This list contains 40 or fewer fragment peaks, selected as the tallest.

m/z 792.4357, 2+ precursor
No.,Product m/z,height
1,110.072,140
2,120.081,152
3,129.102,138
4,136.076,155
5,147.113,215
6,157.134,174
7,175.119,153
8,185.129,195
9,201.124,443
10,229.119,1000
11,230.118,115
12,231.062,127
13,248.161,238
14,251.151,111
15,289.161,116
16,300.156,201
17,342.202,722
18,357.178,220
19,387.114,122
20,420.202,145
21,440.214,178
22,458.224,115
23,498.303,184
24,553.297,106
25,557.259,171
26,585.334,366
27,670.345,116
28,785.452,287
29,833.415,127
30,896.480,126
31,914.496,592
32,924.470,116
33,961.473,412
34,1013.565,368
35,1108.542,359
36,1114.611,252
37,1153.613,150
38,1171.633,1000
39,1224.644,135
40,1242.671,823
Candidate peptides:
1. IDIAGTVESISHITK - confident, 99%
PTMs: none
Formula: C69H118N18O24
Theoretical neutral mass: 1582.8566 Da
Explained intensity: 74%
Backbone bonds with an ion: 11 of 14
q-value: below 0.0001
Source protein: Uncharacterized zinc protease YmfH (ymfH, O31766)
Location: 171-185
Species: Bacillus subtilis
Order taken from the database: I1-D2, S9-I10, H12-I13
Matched peaks:
- 147.11: y1 +K
- 248.16: y2 +T
- 498.30: y4 +HI
- 585.33: y5 +S
- 785.45: y7 +SI
- 914.50: y8 +E
- 1013.57: y9 +V
- 1114.61: y10 +T
- 1171.63: y11 +G
- 1242.67: y12 +A
- 229.12: b2 +ID
- 342.20: b3 +I
- 129.10: y1-H2O
- 896.48: y8-H2O
- 1153.61: y11-H2O
- 553.30: b6-H2O
- 201.12: a2
- 157.13: internal IA-CO
- 185.13: internal IA
- 251.15: internal HI
- 300.16: internal DIA
- 357.18: internal DIAG
- 110.07: immonium H

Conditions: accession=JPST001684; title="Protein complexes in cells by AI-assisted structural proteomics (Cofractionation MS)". The sample derives from Bacillus subtilis subsp. subtilis str. 168. Experimental condition: strain: 168. The protease here was trypsin. The mass spectrometer used for acquisition was Q Exactive.